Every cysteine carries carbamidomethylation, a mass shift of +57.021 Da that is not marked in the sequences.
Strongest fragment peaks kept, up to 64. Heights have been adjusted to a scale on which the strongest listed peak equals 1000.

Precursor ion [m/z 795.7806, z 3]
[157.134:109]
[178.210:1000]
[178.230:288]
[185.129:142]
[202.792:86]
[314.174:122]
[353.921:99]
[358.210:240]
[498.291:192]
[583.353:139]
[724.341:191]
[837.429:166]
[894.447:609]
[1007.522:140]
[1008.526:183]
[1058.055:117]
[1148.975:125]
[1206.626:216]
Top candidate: ALEALVAK[GG]GLVQALGLSNFNSR
Probability: 90%
Close rivals: none
Modifications: a diglycine remnant of ubiquitin on K8
Explained intensity: 45%
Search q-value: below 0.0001
Source protein: Aldo-keto reductase family 1 member A1 (AKR1A1, P14550)
Identified fragments: {"y6": 724.341, "y7": 837.429, "y8": 894.447, "y9": 1007.522, "y11": 1206.626, "b2": 185.129, "b3": 314.174, "b5": 498.291, "a2": 157.134}

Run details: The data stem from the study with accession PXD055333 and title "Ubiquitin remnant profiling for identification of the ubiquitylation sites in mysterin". Material from Homo sapiens was analysed. Recorded for this sample: strain: HEK293T; material: cells; genotype: mysterin RING finger and ATPase mutant (H4014N/K2426A/K2775A) overexpression; extract: K-ε-GG ubiquitin remnant peptide enrichment. Digestion of the proteins employed trypsin. Acquisition details: instrument Orbitrap Fusion Lumos, fragmentation HCD.